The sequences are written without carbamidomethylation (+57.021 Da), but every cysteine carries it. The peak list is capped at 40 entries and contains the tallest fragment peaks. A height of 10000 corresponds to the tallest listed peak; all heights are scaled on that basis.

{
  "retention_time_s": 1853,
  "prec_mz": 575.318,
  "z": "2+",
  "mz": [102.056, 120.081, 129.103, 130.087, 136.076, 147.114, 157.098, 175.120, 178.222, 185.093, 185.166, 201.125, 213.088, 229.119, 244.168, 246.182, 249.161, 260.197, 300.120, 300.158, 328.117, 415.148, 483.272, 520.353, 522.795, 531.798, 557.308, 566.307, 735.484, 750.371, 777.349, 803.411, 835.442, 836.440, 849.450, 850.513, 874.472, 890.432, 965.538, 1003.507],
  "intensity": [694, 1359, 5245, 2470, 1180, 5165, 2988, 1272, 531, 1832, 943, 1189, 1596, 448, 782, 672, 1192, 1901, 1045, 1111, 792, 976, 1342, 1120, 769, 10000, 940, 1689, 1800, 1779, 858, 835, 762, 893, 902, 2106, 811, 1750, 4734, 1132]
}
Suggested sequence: SPDDSKFLLK [almost certain, 99%]
PTMs: none | Calculated mass: 1148.6077 Da | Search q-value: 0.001 | Stretches of unproven order: S5-K6
Ions assigned:
  120.081 imm F
  129.103 y1-H2O
  130.087 y1-NH3
  147.114 y1
  157.098 a2
  185.093 b2
  213.088 PD internal
  260.197 y2
  300.120 b3
  328.117 PDD internal
  415.148 b4
  483.272 y8^2
  520.353 y4
  522.795 y9-H2O^2
  531.798 y9^2
  566.307 parent-H2O^2
  735.484 y6
  777.349 b7
  850.513 y7
  890.432 b8
  965.538 y8
  1003.507 b9

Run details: Recorded for this sample: run type: standard; material: synthetic tryptic peptide pool. Instrument: Orbitrap Fusion ETD, HCD. Source: synthetic peptides.